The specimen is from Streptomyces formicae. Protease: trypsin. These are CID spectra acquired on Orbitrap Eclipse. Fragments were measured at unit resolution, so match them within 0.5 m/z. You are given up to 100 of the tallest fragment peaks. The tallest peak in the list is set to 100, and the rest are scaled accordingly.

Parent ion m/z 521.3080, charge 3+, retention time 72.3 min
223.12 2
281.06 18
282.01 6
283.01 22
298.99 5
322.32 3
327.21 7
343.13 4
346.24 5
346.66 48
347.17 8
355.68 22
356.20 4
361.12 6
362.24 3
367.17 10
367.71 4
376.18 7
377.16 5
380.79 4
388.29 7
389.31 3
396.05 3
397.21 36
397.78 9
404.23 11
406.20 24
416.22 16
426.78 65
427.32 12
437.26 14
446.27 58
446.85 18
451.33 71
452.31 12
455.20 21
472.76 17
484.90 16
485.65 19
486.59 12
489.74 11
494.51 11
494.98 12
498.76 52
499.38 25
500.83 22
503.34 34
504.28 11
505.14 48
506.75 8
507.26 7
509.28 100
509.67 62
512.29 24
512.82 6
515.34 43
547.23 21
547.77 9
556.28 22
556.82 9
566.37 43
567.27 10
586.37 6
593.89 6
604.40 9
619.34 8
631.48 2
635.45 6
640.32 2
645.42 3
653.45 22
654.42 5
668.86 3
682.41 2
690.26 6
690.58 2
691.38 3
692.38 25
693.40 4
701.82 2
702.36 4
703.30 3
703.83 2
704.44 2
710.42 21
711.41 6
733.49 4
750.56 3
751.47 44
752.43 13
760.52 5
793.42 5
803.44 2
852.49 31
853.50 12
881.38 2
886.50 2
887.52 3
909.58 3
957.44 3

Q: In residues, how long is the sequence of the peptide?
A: It has 9 residues.

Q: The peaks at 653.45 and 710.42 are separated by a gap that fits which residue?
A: Gap of 56.97 observed, consistent with residue mass 57.02 for glycine (G).

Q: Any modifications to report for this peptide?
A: The answer is yes: a TMTpro tag on the N-terminus and a TMTpro tag on K9.

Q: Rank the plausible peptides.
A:
#1 (tmtpro)-VISFTGSDK(tmtpro) 0.99

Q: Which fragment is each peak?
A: 451.33 -> y1; 566.37 -> y2; 653.45 -> y3; 710.42 -> y4; 355.68 -> y4^2+; 406.20 -> y5^2+; 404.23 -> b1; 604.40 -> b3; 751.47 -> b4; 852.49 -> b5; 426.78 -> b5^2+; 909.58 -> b6; 455.20 -> b6^2+; 498.76 -> b7^2+; 556.28 -> b8^2+; 692.38 -> y4-H2O; 586.37 -> b3-H2O; 733.49 -> b4-H2O; 446.27 -> b6-H2O^2+; 515.34 -> precursor-H2O^3+; 452.31 -> y1 isotope; 567.27 -> y2 isotope; 654.42 -> y3 isotope; 711.41 -> y4 isotope; 752.43 -> b4 isotope; 853.50 -> b5 isotope

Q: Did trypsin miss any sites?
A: It has none.

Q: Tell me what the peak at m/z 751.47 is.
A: The peak at m/z 751.47 is the ion b4, which here means the first 4 residues (VISF), charge 1+.

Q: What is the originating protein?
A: Aldehyde dehydrogenase family protein (KY5_5834, A0A291QGX0), residues 224 to 232 (other genes whose proteins hold it: 1).

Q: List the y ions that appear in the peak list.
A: y1, y2, y3, y4 and y5.